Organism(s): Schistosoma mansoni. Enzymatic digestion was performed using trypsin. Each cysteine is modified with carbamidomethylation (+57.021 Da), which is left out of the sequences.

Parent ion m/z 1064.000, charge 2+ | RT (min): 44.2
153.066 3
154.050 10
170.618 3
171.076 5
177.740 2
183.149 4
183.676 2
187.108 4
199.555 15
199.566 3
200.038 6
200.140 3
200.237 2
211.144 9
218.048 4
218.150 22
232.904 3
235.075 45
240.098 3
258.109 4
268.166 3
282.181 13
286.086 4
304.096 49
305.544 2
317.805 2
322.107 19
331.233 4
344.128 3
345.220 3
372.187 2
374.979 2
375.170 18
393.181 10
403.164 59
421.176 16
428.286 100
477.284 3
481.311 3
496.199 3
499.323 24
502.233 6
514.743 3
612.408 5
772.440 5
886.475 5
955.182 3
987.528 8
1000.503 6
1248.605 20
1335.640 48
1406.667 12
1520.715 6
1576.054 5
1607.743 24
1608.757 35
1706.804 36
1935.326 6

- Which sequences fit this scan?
  SM(ox)SVVSNASCTTNCLAPLAK, probability 0.99

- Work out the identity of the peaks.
  171.076 b2-64
183.149 internal-PL-28
187.108 internal-SV
200.140 y2-18
211.144 internal-PL
218.150 y2
235.075 b2
258.109 b3-64
282.181 internal-LAP
304.096 b3-18
322.107 b3
331.233 y3
372.187 internal-VSNA
393.181 a4
403.164 b4-18
421.176 b4
428.286 y4
499.323 y5
502.233 b5-18
612.408 y6
772.440 y7
886.475 y8
987.528 y9
1248.605 y11
1335.640 y12
1406.667 y13
1520.715 y14
1607.743 y15
1608.757 y15 13C
1706.804 y16